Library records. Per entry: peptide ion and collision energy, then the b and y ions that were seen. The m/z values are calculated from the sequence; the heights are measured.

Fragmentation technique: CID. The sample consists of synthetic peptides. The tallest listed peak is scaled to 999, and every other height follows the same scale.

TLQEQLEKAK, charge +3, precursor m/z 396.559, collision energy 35
moz=147.113 abundance=5 assignment=y1
moz=173.626 abundance=4 assignment=y3 2+
moz=215.139 abundance=129 assignment=b2
moz=218.150 abundance=4 assignment=y2
moz=238.147 abundance=2 assignment=y4 2+
moz=294.689 abundance=6 assignment=y5 2+
moz=343.198 abundance=9 assignment=b3
moz=346.245 abundance=10 assignment=y3
moz=358.719 abundance=61 assignment=y6 2+
moz=423.240 abundance=69 assignment=y7 2+
moz=472.240 abundance=9 assignment=b4
moz=475.287 abundance=9 assignment=y4
moz=487.269 abundance=999 assignment=y8 2+
moz=521.282 abundance=4 assignment=b9 2+
moz=543.811 abundance=70 assignment=y9 2+
moz=588.372 abundance=7 assignment=y5
moz=600.299 abundance=7 assignment=b5
moz=716.430 abundance=4 assignment=y6
moz=842.425 abundance=1 assignment=b7
moz=845.473 abundance=1 assignment=y7

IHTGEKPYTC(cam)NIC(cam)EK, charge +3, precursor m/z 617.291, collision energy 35
moz=205.113 abundance=2 assignment=b4 2+
moz=218.597 abundance=1 assignment=y3 2+
moz=251.150 abundance=207 assignment=b2
moz=275.139 abundance=2 assignment=y4 2+
moz=276.155 abundance=8 assignment=y2
moz=332.160 abundance=18 assignment=y5 2+
moz=333.682 abundance=1 assignment=b6 2+
moz=352.198 abundance=28 assignment=b3
moz=382.208 abundance=2 assignment=b7 2+
moz=409.219 abundance=2 assignment=b4
moz=412.175 abundance=5 assignment=y6 2+
moz=436.186 abundance=17 assignment=y3
moz=462.699 abundance=13 assignment=y7 2+
moz=463.740 abundance=6 assignment=b8 2+
moz=514.264 abundance=10 assignment=b9 2+
moz=538.262 abundance=17 assignment=b5
moz=544.231 abundance=11 assignment=y8 2+
moz=549.270 abundance=16 assignment=y4
moz=592.757 abundance=62 assignment=y9 2+
moz=594.279 abundance=17 assignment=b10 2+
moz=651.301 abundance=12 assignment=b11 2+
moz=656.805 abundance=56 assignment=y10 2+
moz=663.313 abundance=13 assignment=y5
moz=666.357 abundance=9 assignment=b6
moz=707.843 abundance=15 assignment=b12 2+
moz=721.326 abundance=7 assignment=y11 2+
moz=749.837 abundance=276 assignment=y12 2+
moz=763.410 abundance=8 assignment=b7
moz=787.858 abundance=16 assignment=b13 2+
moz=800.361 abundance=999 assignment=y13 2+
moz=823.344 abundance=23 assignment=y6
moz=852.379 abundance=45 assignment=b14 2+
moz=868.890 abundance=19 assignment=y14 2+
moz=924.391 abundance=23 assignment=y7
moz=926.473 abundance=3 assignment=b8
moz=1087.455 abundance=14 assignment=y8
moz=1184.507 abundance=36 assignment=y9
moz=1312.602 abundance=2 assignment=y10
moz=1414.678 abundance=1 assignment=b12

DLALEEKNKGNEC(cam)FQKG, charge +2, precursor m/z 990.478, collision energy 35
moz=300.155 abundance=62 assignment=b3
moz=332.193 abundance=14 assignment=y3
moz=413.239 abundance=37 assignment=b4
moz=457.235 abundance=8 assignment=b8 2+
moz=470.203 abundance=11 assignment=y8 2+
moz=479.261 abundance=39 assignment=y4
moz=521.282 abundance=7 assignment=b9 2+
moz=534.251 abundance=18 assignment=y9 2+
moz=542.282 abundance=77 assignment=b5
moz=591.272 abundance=20 assignment=y10 2+
moz=639.292 abundance=158 assignment=y5
moz=655.320 abundance=38 assignment=y11 2+
moz=671.325 abundance=109 assignment=b6
moz=671.336 abundance=109 assignment=b12 2+
moz=719.841 abundance=125 assignment=y12 2+
moz=751.351 abundance=19 assignment=b13 2+
moz=768.334 abundance=68 assignment=y6
moz=784.362 abundance=68 assignment=y13 2+
moz=799.420 abundance=45 assignment=b7
moz=824.885 abundance=24 assignment=b14 2+
moz=840.904 abundance=190 assignment=y14 2+
moz=876.423 abundance=210 assignment=y15 2+
moz=882.377 abundance=83 assignment=y7
moz=888.915 abundance=151 assignment=b15 2+
moz=913.463 abundance=129 assignment=b8
moz=932.965 abundance=535 assignment=y16 2+
moz=939.399 abundance=410 assignment=y8
moz=952.962 abundance=999 assignment=b16 2+
moz=1041.557 abundance=189 assignment=b9
moz=1067.494 abundance=204 assignment=y9
moz=1098.579 abundance=52 assignment=b10
moz=1181.537 abundance=319 assignment=y10
moz=1212.622 abundance=89 assignment=b11
moz=1309.632 abundance=171 assignment=y11
moz=1341.664 abundance=205 assignment=b12
moz=1438.674 abundance=156 assignment=y12
moz=1501.695 abundance=70 assignment=b13
moz=1567.717 abundance=94 assignment=y13
moz=1648.764 abundance=114 assignment=b14
moz=1680.801 abundance=19 assignment=y14
moz=1751.838 abundance=4 assignment=y15
moz=1776.822 abundance=46 assignment=b15

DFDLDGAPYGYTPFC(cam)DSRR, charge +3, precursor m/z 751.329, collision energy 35
moz=263.103 abundance=67 assignment=b2
moz=267.143 abundance=3 assignment=y4 2+
moz=331.220 abundance=10 assignment=y2
moz=347.158 abundance=5 assignment=y5 2+
moz=378.130 abundance=226 assignment=b3
moz=418.252 abundance=36 assignment=y3
moz=469.219 abundance=16 assignment=y7 2+
moz=491.214 abundance=91 assignment=b4
moz=519.743 abundance=32 assignment=y8 2+
moz=533.279 abundance=15 assignment=y4
moz=601.275 abundance=23 assignment=y9 2+
moz=606.241 abundance=102 assignment=b5
moz=629.785 abundance=50 assignment=y10 2+
moz=663.262 abundance=43 assignment=b6
moz=693.310 abundance=42 assignment=y5
moz=711.317 abundance=24 assignment=y11 2+
moz=734.299 abundance=472 assignment=b7
moz=759.843 abundance=694 assignment=y12 2+
moz=795.362 abundance=153 assignment=y13 2+
moz=823.873 abundance=693 assignment=y14 2+
moz=831.352 abundance=5 assignment=b8
moz=840.378 abundance=8 assignment=y6
moz=881.386 abundance=999 assignment=y15 2+
moz=937.431 abundance=10 assignment=y7
moz=937.928 abundance=261 assignment=y16 2+
moz=994.415 abundance=16 assignment=b9
moz=995.442 abundance=523 assignment=y17 2+
moz=1038.479 abundance=5 assignment=y8
moz=1039.433 abundance=22 assignment=b18 2+
moz=1051.437 abundance=2 assignment=b10
moz=1068.976 abundance=8 assignment=y18 2+
moz=1214.500 abundance=9 assignment=b11
moz=1258.563 abundance=13 assignment=y10
moz=1315.548 abundance=6 assignment=b12

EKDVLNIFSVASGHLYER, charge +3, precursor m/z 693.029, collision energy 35
moz=234.116 abundance=2 assignment=y3 2+
moz=258.145 abundance=38 assignment=b2
moz=293.166 abundance=1 assignment=b5 2+
moz=304.162 abundance=27 assignment=y2
moz=359.188 abundance=53 assignment=y5 2+
moz=373.172 abundance=33 assignment=b3
moz=387.698 abundance=16 assignment=y6 2+
moz=431.214 abundance=73 assignment=y7 2+
moz=466.733 abundance=69 assignment=y8 2+
moz=467.225 abundance=104 assignment=y3
moz=472.240 abundance=18 assignment=b4
moz=480.263 abundance=5 assignment=b8 2+
moz=516.267 abundance=41 assignment=y9 2+
moz=559.783 abundance=101 assignment=y10 2+
moz=573.314 abundance=15 assignment=b10 2+
moz=580.309 abundance=160 assignment=y4
moz=585.324 abundance=22 assignment=b5
moz=608.832 abundance=20 assignment=b11 2+
moz=633.317 abundance=342 assignment=y11 2+
moz=652.348 abundance=22 assignment=b12 2+
moz=680.859 abundance=257 assignment=b13 2+
moz=689.859 abundance=22 assignment=y12 2+
moz=699.367 abundance=11 assignment=b6
moz=717.368 abundance=91 assignment=y5
moz=746.881 abundance=647 assignment=y13 2+
moz=749.388 abundance=20 assignment=b14 2+
moz=774.389 abundance=146 assignment=y6
moz=803.423 abundance=881 assignment=y14 2+
moz=805.930 abundance=29 assignment=b15 2+
moz=812.451 abundance=19 assignment=b7
moz=852.957 abundance=239 assignment=y15 2+
moz=861.421 abundance=170 assignment=y7
moz=887.462 abundance=6 assignment=b16 2+
moz=910.471 abundance=999 assignment=y16 2+
moz=932.458 abundance=189 assignment=y8
moz=951.983 abundance=46 assignment=b17 2+
moz=974.518 abundance=1 assignment=y17 2+
moz=1031.527 abundance=40 assignment=y9
moz=1046.552 abundance=12 assignment=b9
moz=1118.559 abundance=53 assignment=y10
moz=1145.620 abundance=7 assignment=b10
moz=1216.657 abundance=3 assignment=b11
moz=1265.627 abundance=41 assignment=y11
moz=1303.689 abundance=4 assignment=b12
moz=1378.711 abundance=1 assignment=y12

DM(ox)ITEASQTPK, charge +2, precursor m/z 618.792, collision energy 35
moz=244.166 abundance=161 assignment=y2
moz=263.070 abundance=428 assignment=b2
moz=316.174 abundance=24 assignment=y6 2+
moz=345.213 abundance=431 assignment=y3
moz=376.154 abundance=265 assignment=b3
moz=380.695 abundance=4 assignment=y7 2+
moz=431.219 abundance=24 assignment=y8 2+
moz=473.272 abundance=151 assignment=y4
moz=477.201 abundance=284 assignment=b4
moz=560.304 abundance=492 assignment=y5
moz=606.244 abundance=742 assignment=b5
moz=631.341 abundance=481 assignment=y6
moz=677.281 abundance=288 assignment=b6
moz=760.384 abundance=486 assignment=y7
moz=764.313 abundance=119 assignment=b7
moz=861.431 abundance=999 assignment=y8
moz=892.372 abundance=805 assignment=b8
moz=974.515 abundance=581 assignment=y9
moz=993.419 abundance=316 assignment=b9
moz=1090.472 abundance=50 assignment=b10
moz=1121.551 abundance=3 assignment=y10

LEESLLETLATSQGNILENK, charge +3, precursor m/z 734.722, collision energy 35
moz=243.134 abundance=211 assignment=b2
moz=252.145 abundance=6 assignment=y4 2+
moz=261.156 abundance=288 assignment=y2
moz=372.177 abundance=434 assignment=b3
moz=390.198 abundance=551 assignment=y3
moz=394.219 abundance=26 assignment=y7 2+
moz=458.248 abundance=118 assignment=y8 2+
moz=459.209 abundance=95 assignment=b4
moz=501.764 abundance=210 assignment=y9 2+
moz=503.282 abundance=999 assignment=y4
moz=552.288 abundance=320 assignment=y10 2+
moz=572.293 abundance=285 assignment=b5
moz=616.366 abundance=226 assignment=y5
moz=644.349 abundance=339 assignment=y12 2+
moz=685.377 abundance=617 assignment=b6
moz=694.873 abundance=554 assignment=y13 2+
moz=730.409 abundance=9 assignment=y6
moz=759.394 abundance=265 assignment=y14 2+
moz=787.431 abundance=976 assignment=y7
moz=814.419 abundance=593 assignment=b7
moz=815.936 abundance=398 assignment=y15 2+
moz=872.478 abundance=118 assignment=y16 2+
moz=915.467 abundance=725 assignment=b8
moz=915.489 abundance=725 assignment=y8
moz=980.515 abundance=647 assignment=y18 2+
moz=1002.521 abundance=327 assignment=y9
moz=1028.551 abundance=654 assignment=b9
moz=1045.037 abundance=29 assignment=y19 2+
moz=1099.588 abundance=423 assignment=b10
moz=1103.569 abundance=230 assignment=y10
moz=1174.606 abundance=113 assignment=y11
moz=1200.636 abundance=187 assignment=b11
moz=1287.668 abundance=47 assignment=b12
moz=1287.690 abundance=47 assignment=y12
moz=1388.738 abundance=7 assignment=y13
moz=1415.726 abundance=17 assignment=b13
moz=1472.748 abundance=23 assignment=b14
moz=1586.791 abundance=14 assignment=b15
moz=1699.875 abundance=21 assignment=b16